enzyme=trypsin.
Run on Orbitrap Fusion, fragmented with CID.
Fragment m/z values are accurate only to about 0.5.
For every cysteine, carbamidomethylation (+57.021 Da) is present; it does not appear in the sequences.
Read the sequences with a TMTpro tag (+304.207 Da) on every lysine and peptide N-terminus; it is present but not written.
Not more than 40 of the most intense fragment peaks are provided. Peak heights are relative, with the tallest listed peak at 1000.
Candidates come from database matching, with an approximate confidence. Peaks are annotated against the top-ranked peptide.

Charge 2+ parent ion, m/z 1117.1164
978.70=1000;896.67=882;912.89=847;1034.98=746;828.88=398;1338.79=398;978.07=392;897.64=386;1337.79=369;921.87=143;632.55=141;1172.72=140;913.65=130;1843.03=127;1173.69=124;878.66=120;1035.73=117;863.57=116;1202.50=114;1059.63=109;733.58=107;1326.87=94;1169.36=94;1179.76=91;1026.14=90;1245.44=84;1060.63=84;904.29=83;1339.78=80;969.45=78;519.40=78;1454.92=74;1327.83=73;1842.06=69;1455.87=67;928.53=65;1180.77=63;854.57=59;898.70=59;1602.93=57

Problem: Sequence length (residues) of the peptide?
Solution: Residues: 16.

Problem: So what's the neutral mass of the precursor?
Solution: Using (m/z − 1.00728) × 2, the mass is 2232.218 Da.

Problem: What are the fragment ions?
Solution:
y11	1337.79
b2	519.40
b3	632.55
b4	733.58
b5	896.67
b7	1179.76
b8	1326.87
b9	1454.92
b13	1842.06
b5-H2O	878.66
b5+i	897.64
b7+i	1180.77
b8+i	1327.83
b9+i	1455.87

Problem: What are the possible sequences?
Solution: TIITYPWFQNSSVILF
ID confidence: 99%

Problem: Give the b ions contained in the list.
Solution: b2, b3, b4, b5, b7, b8, b9 and b13.

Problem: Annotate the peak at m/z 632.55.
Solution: m/z: 632.55 | Ion: b3 | Description: the first 3 residues (TII), charge 1+

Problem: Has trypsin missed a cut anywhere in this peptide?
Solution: No site was missed.

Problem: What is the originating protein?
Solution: Guanine nucleotide-binding protein subunit alpha-11 (GNA11, P29992), residues 257 to 272 (other genes whose proteins hold it: 1).